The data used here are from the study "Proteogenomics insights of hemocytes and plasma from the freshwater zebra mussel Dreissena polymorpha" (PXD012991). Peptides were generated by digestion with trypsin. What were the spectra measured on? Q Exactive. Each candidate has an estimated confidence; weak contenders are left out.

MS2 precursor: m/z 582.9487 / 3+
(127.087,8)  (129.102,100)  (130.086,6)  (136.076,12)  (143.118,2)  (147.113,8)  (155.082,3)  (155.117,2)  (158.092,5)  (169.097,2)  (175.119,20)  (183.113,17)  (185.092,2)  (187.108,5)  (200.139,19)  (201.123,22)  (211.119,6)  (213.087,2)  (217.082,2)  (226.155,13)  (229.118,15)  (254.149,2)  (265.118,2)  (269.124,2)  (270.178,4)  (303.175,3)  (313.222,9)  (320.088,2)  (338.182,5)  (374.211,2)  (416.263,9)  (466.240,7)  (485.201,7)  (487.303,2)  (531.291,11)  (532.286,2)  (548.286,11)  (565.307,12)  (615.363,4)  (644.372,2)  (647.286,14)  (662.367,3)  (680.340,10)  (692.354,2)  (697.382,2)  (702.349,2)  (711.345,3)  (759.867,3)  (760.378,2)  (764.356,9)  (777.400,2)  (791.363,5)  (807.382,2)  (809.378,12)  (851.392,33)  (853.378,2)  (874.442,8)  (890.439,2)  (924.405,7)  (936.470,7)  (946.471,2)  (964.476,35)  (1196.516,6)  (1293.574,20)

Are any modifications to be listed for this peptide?
No, none.

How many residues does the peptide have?
Residue count: 15.

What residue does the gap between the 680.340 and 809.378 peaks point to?
With a residue mass of 129.043, glutamate (E) matches the gap of 129.038.

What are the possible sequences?
LDPKPGNTDEDVQYR
Certainty: 99%
Could also be: none

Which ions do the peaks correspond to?
  136.08 Imm-Y
  158.09 y1-NH3
  175.12 y1
  201.12 a2
  229.12 b2
  269.12 internal-PGN
  338.18 y2
  466.24 y3
  485.20 internal-PGNTD
  548.29 y4-NH3
  565.31 y4
  647.29 y11++
  680.34 y5
  759.87 y13++
  791.36 y6-H2O
  809.38 y6
  924.41 y7
  1196.52 y10
  1293.57 y11

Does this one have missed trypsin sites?
No missed sites.